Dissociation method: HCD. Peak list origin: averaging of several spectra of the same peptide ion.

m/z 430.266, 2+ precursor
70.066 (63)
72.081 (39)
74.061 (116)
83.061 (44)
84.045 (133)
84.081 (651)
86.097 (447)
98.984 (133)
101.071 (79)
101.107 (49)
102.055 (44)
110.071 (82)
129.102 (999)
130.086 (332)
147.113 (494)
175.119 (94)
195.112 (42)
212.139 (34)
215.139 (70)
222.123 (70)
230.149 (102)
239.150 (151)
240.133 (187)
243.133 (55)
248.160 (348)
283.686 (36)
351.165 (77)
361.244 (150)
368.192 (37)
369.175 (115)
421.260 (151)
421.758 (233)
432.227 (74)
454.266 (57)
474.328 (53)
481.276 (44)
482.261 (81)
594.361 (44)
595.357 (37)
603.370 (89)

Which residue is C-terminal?
Residue: lysine (K).

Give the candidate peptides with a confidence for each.
QKEILTK (confidence 0.99)

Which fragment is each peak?
74.061 [immonium T] | 84.045 [immonium E-18] | 84.081 [immonium K-17] | 86.097 [immonium L/I] | 101.071 [a(1)] | 101.107 [immonium K] | 102.055 [immonium E] | 129.102 [y(1)-18] | 130.086 [y(1)-17] | 147.113 [y(1)] | 215.139 [int LT] | 230.149 [y(2)-18] | 239.150 [b(2)-18] | 240.133 [b(2)-17] | 243.133 [int EI] | 248.160 [y(2)] | 361.244 [y(3)] | 368.192 [b(3)-18] | 369.175 [b(3)-17] | 421.260 [precursor-18(2+)] | 474.328 [y(4)] | 481.276 [b(4)-18] | 482.261 [b(4)-17] | 594.361 [b(5)-18] | 603.370 [y(5)]

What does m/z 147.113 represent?
m/z 147.113 is identified as y(1), representing the last residue (K), charge 1+.

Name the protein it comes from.
Apolipoprotein C-I (Apoc1, P34928), residues 61 to 67.

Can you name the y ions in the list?
y1, y2, y3, y4 and y5.